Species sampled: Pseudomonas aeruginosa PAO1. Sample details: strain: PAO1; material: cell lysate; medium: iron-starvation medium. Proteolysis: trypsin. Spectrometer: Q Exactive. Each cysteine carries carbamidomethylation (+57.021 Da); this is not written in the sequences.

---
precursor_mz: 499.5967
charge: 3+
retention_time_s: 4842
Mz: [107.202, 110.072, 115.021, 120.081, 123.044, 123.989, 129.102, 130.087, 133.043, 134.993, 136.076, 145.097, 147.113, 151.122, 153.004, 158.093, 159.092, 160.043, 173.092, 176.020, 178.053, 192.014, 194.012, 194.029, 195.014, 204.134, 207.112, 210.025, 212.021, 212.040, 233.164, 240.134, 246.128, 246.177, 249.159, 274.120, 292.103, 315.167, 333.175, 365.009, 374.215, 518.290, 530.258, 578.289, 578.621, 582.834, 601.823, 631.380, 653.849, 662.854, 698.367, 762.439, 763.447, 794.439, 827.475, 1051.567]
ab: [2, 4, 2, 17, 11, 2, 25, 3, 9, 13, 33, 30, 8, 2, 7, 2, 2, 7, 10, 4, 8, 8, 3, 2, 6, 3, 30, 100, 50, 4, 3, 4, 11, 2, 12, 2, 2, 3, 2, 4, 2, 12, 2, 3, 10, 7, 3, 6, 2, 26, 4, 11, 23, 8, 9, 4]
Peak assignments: 129.102 is y1-H2O | 130.087 is y1-NH3 | 133.043 is imm. C(cam) | 136.076 is imm. Y | 145.097 is a2 | 147.113 is y1 | 173.092 is b2 | 204.134 is y2 | 315.167 is y3-H2O | 333.175 is y3 | 518.290 is y5 | 582.834 is y10 2+ | 631.380 is y6 | 653.849 is y11-H2O 2+ | 662.854 is y11 2+ | 698.367 is y12 2+ | 794.439 is y7 | 1051.567 is y9
Sequence: TACIEKYIGKEGK
Confidence: 99%
Alternatives: none in contention
Modified residues: only the fixed ones
Molecular formula: C65H109N17O21S
Mass error: -1.5 ppm
Cleavages seen: 10 of 12
Protein: Dihydrolipoyl dehydrogenase (lpdG, Q9I3D1)
Protein positions: 30-42
Organism: Pseudomonas aeruginosa
Neutral mass: 1495.768 Da
Order not fixed by the main ion series: E5-K6, G9-K10